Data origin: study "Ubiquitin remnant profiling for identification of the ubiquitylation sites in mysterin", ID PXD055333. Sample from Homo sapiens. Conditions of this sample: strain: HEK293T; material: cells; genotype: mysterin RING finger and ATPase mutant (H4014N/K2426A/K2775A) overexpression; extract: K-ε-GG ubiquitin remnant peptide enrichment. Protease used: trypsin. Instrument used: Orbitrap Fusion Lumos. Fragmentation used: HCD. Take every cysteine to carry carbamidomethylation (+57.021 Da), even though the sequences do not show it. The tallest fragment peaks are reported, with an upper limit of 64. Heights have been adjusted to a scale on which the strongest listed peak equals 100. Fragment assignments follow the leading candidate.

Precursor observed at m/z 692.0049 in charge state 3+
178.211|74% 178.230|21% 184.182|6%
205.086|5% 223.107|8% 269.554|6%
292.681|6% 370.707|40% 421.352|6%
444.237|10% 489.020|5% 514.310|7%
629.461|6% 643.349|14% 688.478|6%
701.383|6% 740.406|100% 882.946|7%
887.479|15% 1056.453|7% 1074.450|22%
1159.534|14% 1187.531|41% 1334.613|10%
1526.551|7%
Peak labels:
- 514.31: y3 +K(+114.04)PR
- 643.35: y4 +E
- 740.41: y5 +P
- 370.71: y5^2
- 887.48: y6 +F
- 444.24: y6^2
- 1074.45: b10
- 1187.53: b11 +L
- 1334.61: b12 +F
- 1056.45: b10-H2O
- 223.11: a2
- 1159.53: a11
Matches:
1. SYGQDHLDTGLFPEK(+114.04)PR, 0.90
Modifications: a diglycine remnant of ubiquitin on K15
Formula: C91H136N26O30
Mass error: +0.6 ppm
Backbone bonds with an ion: 5 of 16
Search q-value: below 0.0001
Protein: Sodium-dependent multivitamin transporter (SLC5A6, Q9Y289)
Taxon: Homo sapiens
Residues the ladder does not order: S1-G10, K15-R17